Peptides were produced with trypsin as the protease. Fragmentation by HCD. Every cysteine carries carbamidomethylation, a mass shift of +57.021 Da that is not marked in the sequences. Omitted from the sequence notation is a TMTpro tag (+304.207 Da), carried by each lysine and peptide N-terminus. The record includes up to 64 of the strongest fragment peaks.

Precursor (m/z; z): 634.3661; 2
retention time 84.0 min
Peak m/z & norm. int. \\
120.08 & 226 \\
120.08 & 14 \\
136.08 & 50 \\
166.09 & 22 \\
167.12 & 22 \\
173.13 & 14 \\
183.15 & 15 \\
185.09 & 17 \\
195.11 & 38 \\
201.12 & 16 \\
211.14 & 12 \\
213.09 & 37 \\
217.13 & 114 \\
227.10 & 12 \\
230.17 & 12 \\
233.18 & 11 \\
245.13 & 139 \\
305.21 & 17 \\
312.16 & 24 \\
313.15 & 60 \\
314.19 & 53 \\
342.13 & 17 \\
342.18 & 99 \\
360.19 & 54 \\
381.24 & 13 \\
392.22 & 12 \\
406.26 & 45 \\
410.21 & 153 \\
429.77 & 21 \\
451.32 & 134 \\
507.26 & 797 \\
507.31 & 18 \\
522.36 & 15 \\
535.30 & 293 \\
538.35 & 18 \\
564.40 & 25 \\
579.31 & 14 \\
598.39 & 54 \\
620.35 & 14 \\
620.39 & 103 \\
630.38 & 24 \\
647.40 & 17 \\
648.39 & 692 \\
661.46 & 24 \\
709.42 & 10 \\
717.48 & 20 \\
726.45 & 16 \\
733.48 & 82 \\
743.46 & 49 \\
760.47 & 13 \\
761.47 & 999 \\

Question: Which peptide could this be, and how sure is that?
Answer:
* TEILPPFF (confidence 99%)

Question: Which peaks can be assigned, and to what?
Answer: 166.09 y1; 313.15 y2; 410.21 y3; 507.26 y4; 406.26 b1; 535.30 b2; 648.39 b3; 761.47 b4; 630.38 b3-H2O; 743.46 b4-H2O; 507.31 a2; 620.39 a3; 733.48 a4; 167.12 PP-CO internal; 183.15 LP-CO internal; 195.11 PP internal; 211.14 LP internal; 217.13 PF-CO internal; 245.13 PF internal; 342.18 PPF internal; 120.08 Imm-F; 305.21 intact tag